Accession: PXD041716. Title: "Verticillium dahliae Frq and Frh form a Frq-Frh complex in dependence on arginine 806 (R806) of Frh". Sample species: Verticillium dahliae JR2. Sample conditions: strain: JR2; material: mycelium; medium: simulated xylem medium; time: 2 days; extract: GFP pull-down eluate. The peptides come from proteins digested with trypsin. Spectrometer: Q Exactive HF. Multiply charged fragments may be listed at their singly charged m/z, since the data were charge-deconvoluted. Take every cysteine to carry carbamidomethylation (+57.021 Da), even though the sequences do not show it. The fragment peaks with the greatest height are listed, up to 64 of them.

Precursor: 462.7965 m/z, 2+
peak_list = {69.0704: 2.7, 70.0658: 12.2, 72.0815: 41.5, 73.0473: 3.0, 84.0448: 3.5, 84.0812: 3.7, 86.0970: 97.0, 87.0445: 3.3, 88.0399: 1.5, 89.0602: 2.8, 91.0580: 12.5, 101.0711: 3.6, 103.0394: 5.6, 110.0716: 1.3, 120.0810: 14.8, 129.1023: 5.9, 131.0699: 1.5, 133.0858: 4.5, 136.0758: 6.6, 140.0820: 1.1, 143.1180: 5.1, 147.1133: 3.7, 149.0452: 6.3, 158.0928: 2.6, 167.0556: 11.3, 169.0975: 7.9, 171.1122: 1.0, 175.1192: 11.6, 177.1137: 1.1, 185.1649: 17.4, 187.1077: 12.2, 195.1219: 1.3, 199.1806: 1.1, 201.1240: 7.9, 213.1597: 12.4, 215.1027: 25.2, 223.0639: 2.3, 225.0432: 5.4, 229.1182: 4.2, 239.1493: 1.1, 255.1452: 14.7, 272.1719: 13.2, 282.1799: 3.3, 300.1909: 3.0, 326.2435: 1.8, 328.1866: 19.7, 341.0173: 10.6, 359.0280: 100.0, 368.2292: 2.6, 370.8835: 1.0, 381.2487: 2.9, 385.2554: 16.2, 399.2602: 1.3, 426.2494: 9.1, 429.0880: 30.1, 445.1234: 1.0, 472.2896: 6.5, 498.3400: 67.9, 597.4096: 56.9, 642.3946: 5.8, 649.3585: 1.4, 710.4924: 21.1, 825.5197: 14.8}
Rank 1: VDIVILPR
Certainty: 99%
Mass error: -2.1 ppm; Cleavages seen: 7 of 7; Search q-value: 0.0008; Neutral mass: 923.578 Da; Order taken from the database: none
Assignments: 70.07 imm. P; 72.08 imm. V; 86.10 imm. L/I; 88.04 imm. D; 158.09 y1-NH3; 175.12 y1; 185.16 IV-CO internal; 187.11 a2; 201.12 DI-CO internal; 213.16 IV internal; 215.10 b2; 229.12 DI internal; 255.15 y2-NH3; 272.17 y2; 300.19 a3; 326.24 IVI internal; 328.19 b3; 368.23 y3-NH3; 385.26 y3; 498.34 y4; 597.41 y5; 710.49 y6; 825.52 y7